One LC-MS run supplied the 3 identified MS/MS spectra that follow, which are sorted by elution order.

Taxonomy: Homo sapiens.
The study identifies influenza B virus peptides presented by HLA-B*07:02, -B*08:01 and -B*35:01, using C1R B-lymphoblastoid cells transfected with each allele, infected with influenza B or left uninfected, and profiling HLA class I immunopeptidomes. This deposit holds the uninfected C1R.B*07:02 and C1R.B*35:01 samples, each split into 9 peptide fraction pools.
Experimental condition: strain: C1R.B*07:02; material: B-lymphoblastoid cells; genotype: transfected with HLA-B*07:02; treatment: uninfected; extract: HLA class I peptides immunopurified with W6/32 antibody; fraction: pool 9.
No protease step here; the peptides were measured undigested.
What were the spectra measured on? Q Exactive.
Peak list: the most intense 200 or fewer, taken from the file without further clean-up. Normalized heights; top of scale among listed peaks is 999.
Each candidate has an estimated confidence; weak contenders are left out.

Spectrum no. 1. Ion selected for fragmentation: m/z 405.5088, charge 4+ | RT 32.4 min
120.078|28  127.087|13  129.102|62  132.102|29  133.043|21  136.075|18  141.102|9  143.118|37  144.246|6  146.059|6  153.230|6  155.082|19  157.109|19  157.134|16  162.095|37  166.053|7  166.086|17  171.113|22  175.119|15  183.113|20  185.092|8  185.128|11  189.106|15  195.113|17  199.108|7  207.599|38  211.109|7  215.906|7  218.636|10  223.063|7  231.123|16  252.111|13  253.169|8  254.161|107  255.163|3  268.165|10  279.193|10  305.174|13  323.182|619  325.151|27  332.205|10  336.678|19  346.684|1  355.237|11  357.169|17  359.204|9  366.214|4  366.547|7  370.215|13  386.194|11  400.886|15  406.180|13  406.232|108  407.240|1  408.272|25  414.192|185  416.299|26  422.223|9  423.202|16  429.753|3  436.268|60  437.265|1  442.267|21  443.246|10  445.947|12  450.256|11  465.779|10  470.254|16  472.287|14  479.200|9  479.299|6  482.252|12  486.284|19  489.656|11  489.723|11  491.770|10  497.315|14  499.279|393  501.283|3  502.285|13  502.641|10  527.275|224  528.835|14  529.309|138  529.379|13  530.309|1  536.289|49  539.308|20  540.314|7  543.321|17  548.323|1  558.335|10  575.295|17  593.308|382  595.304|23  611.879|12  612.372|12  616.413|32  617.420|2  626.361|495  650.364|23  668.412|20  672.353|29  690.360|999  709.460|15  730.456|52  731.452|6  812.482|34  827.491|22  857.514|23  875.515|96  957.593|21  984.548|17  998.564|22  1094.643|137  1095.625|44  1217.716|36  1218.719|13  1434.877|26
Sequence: IAVLKHNLNSLIKR
Estimated confidence: 90%
Modifications: none; Molecular formula: C73H131N23O18; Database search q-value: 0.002; Source protein: HLA class II histocompatibility antigen, DQ alpha 1 chain (HLA-DQA1, P01909); Protein's organism: Homo sapiens
Interpreted peaks: 1094.643 is y9; 730.456 is y6; 616.413 is y5; 1434.877 is y12; 416.299 is y3; 957.593 is y8; 668.412 is y11^2; 539.308 is y9-NH3^2; 157.109 is y1-H2O; 157.134 is a2; 175.119 is y1; 529.379 is y4; 611.879 is y10^2; 445.947 is y11^3; 185.128 is b2; 502.641 is y13^3; 479.299 is y8^2; 731.452 is y6 iso1; 617.420 is y5 iso1

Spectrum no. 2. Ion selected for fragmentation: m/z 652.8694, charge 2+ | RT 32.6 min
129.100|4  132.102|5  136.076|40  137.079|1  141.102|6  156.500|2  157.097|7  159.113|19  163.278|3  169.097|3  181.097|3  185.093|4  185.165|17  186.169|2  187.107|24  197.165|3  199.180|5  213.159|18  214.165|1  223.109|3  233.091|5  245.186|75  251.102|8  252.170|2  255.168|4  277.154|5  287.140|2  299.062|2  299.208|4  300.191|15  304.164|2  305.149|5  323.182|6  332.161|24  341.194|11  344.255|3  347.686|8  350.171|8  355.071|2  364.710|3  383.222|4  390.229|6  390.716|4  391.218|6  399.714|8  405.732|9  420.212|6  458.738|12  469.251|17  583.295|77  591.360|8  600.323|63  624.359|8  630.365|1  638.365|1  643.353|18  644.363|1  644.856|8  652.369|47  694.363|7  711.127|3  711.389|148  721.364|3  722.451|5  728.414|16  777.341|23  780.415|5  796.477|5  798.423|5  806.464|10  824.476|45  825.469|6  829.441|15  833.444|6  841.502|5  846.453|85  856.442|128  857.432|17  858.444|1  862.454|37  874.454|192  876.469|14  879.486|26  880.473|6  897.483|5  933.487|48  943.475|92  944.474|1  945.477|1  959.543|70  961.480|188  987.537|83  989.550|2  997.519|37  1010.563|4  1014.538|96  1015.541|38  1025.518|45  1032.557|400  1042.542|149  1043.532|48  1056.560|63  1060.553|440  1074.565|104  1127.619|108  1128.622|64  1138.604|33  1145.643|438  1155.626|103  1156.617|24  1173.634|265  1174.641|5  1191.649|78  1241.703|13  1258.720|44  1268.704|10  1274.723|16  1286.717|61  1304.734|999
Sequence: SPRQNKYSVLL
Estimated confidence: 99%
Modifications: none; Molecular formula: C58H97N17O17; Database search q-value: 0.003; Source protein: Dolichol-phosphate mannosyltransferase subunit 1 (DPM1, O60762); Protein's organism: Homo sapiens
Interpreted peaks: 1304.734 is parent; 1060.553 is b9; 1145.643 is a10; 1032.557 is a9; 1173.634 is b10; 874.454 is b7; 961.480 is b8; 1042.542 is b9-H2O; 711.389 is b6; 856.442 is b7-H2O; 1155.626 is b10-H2O; 943.475 is b8-H2O; 846.453 is a7; 583.295 is b5; 245.186 is y2; 1043.532 is b9-NH3; 933.487 is a8; 136.076 is immonium Y; 332.161 is YSV-H2O internal; 469.251 is b4; 857.432 is b7-NH3; 300.191 is SVL internal; 341.194 is b3; 347.686 is b6-NH3^2; 350.171 is YSV internal; 624.359 is PRQNK internal; 694.363 is b6-NH3; 157.097 is a2; 323.182 is b3-H2O; 1174.641 is b10 iso1; 132.102 is y1; 722.451 is y6; 185.093 is b2; 344.255 is y3; 944.474 is b8-H2O iso1; 137.079 is immonium Y iso1; 858.444 is b7-NH3 iso1; 945.477 is b8-H2O iso2

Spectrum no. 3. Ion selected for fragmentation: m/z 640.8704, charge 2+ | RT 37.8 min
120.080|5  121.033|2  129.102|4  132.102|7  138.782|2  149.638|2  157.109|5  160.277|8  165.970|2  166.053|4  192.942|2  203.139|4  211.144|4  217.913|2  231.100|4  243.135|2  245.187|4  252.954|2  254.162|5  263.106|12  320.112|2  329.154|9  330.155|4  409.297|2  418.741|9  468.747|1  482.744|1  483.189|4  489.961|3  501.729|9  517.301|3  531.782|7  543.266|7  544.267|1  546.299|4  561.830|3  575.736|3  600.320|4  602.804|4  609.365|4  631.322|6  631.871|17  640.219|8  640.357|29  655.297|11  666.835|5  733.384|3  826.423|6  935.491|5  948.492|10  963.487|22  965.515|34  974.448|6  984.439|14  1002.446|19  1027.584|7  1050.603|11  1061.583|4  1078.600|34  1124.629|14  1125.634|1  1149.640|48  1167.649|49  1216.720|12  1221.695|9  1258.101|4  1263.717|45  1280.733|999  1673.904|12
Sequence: RPRVPTEELAL
Estimated confidence: 90%
Modifications: none; Molecular formula: C56H97N17O17; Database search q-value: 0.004; Source protein: Ribosomal oxygenase 1 (RIOX1, Q9H6W3); Protein's organism: Homo sapiens
Interpreted peaks: 1280.733 is parent; 1149.640 is b10; 965.515 is b8; 1078.600 is b9; 631.871 is parent-H2O^2; 1124.629 is y10; 1050.603 is a9; 948.492 is b8-NH3; 418.741 is b7^2; 132.102 is y1; 1027.584 is y9; 254.162 is b2; 203.139 is y2; 1061.583 is b9-NH3; 1125.634 is y10 iso1